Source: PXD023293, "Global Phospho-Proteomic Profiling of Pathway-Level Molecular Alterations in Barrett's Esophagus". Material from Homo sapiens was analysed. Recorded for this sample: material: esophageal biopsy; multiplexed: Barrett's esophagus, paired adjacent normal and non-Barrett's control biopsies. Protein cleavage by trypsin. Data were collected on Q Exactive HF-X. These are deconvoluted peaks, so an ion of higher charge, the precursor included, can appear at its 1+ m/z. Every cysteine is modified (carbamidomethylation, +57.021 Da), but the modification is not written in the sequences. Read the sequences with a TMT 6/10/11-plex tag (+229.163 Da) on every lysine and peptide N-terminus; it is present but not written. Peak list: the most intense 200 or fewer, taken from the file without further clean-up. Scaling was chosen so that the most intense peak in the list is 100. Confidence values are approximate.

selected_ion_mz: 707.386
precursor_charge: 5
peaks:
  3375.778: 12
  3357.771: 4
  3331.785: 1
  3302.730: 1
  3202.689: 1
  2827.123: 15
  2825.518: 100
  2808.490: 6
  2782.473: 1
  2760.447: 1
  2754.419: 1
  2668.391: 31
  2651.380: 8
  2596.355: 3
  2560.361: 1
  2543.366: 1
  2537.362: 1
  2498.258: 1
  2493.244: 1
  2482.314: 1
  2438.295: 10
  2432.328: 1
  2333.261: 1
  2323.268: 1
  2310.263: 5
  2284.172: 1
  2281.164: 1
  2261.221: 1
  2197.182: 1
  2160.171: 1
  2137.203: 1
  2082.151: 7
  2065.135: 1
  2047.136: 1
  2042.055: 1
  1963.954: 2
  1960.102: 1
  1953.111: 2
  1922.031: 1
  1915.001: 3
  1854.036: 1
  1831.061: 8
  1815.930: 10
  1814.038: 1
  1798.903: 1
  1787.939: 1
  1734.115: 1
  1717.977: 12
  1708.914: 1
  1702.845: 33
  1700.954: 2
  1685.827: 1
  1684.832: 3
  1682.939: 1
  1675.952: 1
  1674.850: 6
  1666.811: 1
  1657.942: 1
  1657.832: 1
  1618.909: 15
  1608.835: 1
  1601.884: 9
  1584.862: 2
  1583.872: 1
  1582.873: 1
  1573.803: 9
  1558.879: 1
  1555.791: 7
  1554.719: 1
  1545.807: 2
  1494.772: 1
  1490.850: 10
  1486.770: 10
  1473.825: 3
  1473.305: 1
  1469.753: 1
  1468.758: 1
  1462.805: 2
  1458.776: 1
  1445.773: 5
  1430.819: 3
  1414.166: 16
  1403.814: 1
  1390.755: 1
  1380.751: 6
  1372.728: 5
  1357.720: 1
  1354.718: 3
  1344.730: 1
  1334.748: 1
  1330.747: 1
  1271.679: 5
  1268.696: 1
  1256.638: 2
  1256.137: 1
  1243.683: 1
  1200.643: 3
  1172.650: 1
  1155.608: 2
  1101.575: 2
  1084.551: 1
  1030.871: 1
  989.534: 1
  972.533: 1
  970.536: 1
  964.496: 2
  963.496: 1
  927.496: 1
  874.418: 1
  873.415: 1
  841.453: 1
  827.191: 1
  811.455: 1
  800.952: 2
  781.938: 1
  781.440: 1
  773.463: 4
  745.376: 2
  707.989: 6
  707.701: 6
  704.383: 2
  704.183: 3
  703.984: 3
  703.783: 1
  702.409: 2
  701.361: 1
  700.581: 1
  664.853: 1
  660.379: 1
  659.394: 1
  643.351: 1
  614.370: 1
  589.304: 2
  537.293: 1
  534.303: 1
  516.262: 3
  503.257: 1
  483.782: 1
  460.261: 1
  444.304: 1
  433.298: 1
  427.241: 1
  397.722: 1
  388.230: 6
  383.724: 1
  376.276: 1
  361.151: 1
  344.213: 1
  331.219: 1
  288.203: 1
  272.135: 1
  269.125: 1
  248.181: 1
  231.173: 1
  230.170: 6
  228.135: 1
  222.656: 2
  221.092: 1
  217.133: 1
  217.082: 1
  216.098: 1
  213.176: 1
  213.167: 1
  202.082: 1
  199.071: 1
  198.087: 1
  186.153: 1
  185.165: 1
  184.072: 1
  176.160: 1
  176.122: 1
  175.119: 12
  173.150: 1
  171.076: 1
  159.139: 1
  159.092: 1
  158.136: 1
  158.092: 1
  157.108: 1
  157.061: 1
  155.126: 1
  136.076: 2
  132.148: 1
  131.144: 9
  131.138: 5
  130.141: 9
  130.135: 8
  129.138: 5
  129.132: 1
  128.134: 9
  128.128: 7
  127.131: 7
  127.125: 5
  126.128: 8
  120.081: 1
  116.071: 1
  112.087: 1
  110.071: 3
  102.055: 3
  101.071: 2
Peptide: TEELNREVATNSELVQSGKSEISELRR
Confidence: 0.99
Mods: only the fixed ones
Elemental formula: C142[13C]8H256N42[15N]2O53
Calculated mass: 3531.8898 Da
Share of listed intensity explained: 48%
Cleavages seen: 21 of 26
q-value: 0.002
Observed mass: 3531.894 Da
Order not shown by the fragments: L4-R6, G18-K19, S20-E21, S23-E24
Peak annotations: 101.071 immonium Q, 102.055 immonium E, 112.087 immonium R-NH3, 126.128 reporter ion, 127.125 reporter ion, 127.131 reporter ion, 128.128 reporter ion, 128.134 reporter ion, 129.132 reporter ion, 129.138 reporter ion, 130.135 reporter ion, 130.141 reporter ion, 131.138 reporter ion, 131.144 reporter ion, 132.148 reporter ion isotope, 157.108 y(1)-H2O, 158.092 y(1)-NH3, 175.119 y(1), 176.122 y(1) isotope, 222.656 y(3)²⁺, 230.170 cleaved tag, 231.173 cleaved tag isotope, 331.219 b(1), 444.304 y(3), 460.261 b(2), 589.304 b(3), 643.351 y(5)-NH3, 660.379 y(5), 702.409 y(10)²⁺, 703.783 parent-H2O⁵⁺, 703.984 parent-NH3⁵⁺, 704.183 parent-NH3⁵⁺ isotope, 704.383 parent-NH3⁵⁺ 2nd isotope, 773.463 y(6), 800.952 y(12)-H2O²⁺, 811.455 y(20)³⁺, 972.533 b(6), 989.534 y(8), 1084.551 b(7)-NH3, 1101.575 b(7), 1172.650 a(8), 1200.643 b(8), 1243.683 a(9), 1271.679 b(9), 1344.730 a(10), 1354.718 b(10)-H2O, 1372.728 b(10), 1403.814 y(10), 1458.776 a(11), 1468.758 b(11)-H2O, 1469.753 b(11)-NH3, 1473.825 y(11)-NH3, 1486.770 b(11), 1490.850 y(11), 1545.807 a(12), 1555.791 b(12)-H2O, 1573.803 b(12), 1601.884 y(12)-NH3, 1618.909 y(12), 1674.850 a(13), 1684.832 b(13)-H2O, 1685.827 b(13)-H2O isotope, 1700.954 y(13)-NH3, 1702.845 b(13), 1717.977 y(13), 1787.939 a(14), 1798.903 b(14)-NH3, 1814.038 y(14)-NH3, 1815.930 b(14), 1831.061 y(14), 1915.001 b(15), 1960.102 y(15), 2047.136 y(16), 2333.261 y(19), 2432.328 y(20), 2543.366 y(21)-H2O, 2760.447 b(21), 3202.689 b(25)